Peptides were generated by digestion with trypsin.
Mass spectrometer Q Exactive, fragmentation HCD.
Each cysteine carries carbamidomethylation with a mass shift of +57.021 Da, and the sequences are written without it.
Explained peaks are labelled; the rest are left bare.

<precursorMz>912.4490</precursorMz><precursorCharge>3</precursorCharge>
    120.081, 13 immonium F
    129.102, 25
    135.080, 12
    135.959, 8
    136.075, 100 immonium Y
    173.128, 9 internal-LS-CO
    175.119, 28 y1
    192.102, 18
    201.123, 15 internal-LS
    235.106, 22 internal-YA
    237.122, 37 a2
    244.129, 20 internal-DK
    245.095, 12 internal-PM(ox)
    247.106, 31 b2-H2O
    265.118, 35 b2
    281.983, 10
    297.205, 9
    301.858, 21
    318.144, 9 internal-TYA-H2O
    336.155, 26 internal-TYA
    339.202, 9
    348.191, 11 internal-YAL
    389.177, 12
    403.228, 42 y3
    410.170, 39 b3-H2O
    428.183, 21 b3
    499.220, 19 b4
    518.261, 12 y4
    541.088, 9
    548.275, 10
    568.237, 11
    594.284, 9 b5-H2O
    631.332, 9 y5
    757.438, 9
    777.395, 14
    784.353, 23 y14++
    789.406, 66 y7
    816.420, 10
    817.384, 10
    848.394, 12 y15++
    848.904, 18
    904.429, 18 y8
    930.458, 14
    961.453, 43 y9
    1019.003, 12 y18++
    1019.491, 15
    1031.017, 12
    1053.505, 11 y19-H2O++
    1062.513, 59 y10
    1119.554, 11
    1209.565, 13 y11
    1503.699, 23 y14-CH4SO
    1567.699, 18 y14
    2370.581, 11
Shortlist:
#1 YTYALSLLDKPM(ox)NFTGN(deam)GTIDLDR: 0.95
Elemental formula: C121H187N29O41S
Mass error: +3.4 ppm
Bonds covered: 15 of 23
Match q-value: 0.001